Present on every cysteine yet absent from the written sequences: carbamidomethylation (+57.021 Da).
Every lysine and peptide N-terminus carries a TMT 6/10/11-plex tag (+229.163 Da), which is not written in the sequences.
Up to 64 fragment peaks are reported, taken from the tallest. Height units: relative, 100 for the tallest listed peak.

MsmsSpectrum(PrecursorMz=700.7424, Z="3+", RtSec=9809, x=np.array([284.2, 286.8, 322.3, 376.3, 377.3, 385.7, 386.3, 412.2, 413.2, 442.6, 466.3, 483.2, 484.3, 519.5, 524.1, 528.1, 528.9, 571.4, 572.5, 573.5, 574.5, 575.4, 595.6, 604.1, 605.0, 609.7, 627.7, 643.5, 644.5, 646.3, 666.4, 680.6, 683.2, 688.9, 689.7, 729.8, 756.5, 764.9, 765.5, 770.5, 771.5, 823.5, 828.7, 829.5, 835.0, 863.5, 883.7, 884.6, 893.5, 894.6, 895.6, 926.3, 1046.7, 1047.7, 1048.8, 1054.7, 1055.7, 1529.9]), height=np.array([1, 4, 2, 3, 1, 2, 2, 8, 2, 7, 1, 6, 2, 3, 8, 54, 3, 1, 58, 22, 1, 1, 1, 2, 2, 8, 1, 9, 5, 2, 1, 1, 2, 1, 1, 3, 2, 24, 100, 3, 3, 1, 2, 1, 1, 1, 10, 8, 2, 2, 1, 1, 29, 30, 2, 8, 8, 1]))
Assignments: y3(2+) = 286.8 | y4(2+) = 322.3 | y1 = 376.3 | b7(2+) = 524.1 | y8(2+) = 528.1 | y3 = 572.5 | y3 isotope = 573.5 | y9(2+) = 609.7 | y4 = 643.5 | y4 isotope = 644.5 | b11(2+) = 729.8 | b12(2+) = 764.9 | b5 = 770.5 | y5 = 771.5 | b6 = 883.7 | b7 = 1046.7 | y8 = 1054.7
Proposed sequence: ELINALYPEGQAPVK
Posterior probability: 99%
Molecular formula: C91[13C]8H160N20[15N]2O27
Theoretical neutral mass: 2099.2032 Da
Intensity explained: 54%
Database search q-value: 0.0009
Precursor neutral mass: 2099.205 Da

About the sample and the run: This one is from Homo sapiens. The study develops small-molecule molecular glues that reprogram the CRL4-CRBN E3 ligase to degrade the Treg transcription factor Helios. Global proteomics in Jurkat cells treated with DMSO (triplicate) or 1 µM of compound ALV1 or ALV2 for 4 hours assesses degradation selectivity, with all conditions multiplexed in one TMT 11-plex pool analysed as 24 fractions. Urea lysis, reduction/alkylation, methanol/chloroform precipitation, LysC/trypsin digestion, TMT 11-plex labelling, high-pH reversed-phase fractionation into 24 pooled fractions; nanoLC 190 min gradient on Orbitrap Fusion Lumos. Recorded for this sample: run type: fraction series; strain: Jurkat; material: cells; health: T-cell acute lymphoblastic leukemia cell line; time: 4 hours; tmt channels: vehicle (DMSO) x3, ALV1 1 µM, ALV2 1 µM; fraction: 21. Protein digestion was performed with trypsin. Fragmentation was carried out by CID, with Orbitrap Fusion Lumos as the instrument. Fragment tolerance: 0.5 m/z.